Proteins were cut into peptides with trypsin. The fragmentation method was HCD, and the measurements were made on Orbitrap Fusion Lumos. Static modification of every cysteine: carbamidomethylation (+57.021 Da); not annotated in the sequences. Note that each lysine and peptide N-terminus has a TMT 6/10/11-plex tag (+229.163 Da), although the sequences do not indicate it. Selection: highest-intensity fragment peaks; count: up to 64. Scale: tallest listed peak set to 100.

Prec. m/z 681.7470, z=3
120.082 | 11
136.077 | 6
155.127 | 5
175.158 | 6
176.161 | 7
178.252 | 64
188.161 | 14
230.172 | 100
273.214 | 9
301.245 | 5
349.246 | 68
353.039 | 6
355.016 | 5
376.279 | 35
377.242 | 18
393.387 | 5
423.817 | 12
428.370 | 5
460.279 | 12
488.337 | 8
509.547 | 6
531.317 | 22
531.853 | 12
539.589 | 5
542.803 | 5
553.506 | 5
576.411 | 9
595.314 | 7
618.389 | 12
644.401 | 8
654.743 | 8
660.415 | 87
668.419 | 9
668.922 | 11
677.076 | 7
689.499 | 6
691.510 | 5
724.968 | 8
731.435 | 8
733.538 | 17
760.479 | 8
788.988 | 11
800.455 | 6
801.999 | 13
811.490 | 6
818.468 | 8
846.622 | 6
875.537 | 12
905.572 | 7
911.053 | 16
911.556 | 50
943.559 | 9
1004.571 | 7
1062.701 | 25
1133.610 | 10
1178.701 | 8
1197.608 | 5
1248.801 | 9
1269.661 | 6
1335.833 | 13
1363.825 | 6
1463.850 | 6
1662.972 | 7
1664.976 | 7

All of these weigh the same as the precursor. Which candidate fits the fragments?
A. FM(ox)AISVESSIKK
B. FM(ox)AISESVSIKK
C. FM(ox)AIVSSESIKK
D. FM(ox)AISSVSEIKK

D, sequence FM(ox)AISSVSEIKK.

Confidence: high, 99%
Explained peaks: 376.279 = y1; 733.538 = y2; 846.622 = y3; 423.817 = y3++; 488.337 = y4++; 1062.701 = y5; 531.853 = y5++; 1248.801 = y7; 1335.833 = y8; 668.419 = y8++; 724.968 = y9++; 760.479 = y10++; 377.242 = b1; 595.314 = b3; 1197.608 = b9; 460.279 = b2-CH4SO; 531.317 = b3-CH4SO; 644.401 = b4-CH4SO; 731.435 = b5-CH4SO; 818.468 = b6-CH4SO; 1004.571 = b8-CH4SO; 1133.610 = b9-CH4SO; 349.246 = a1; 660.415 = p-CH4SO+++; 120.082 = imm F; 230.172 = intact tag; 668.922 = y8++ isotope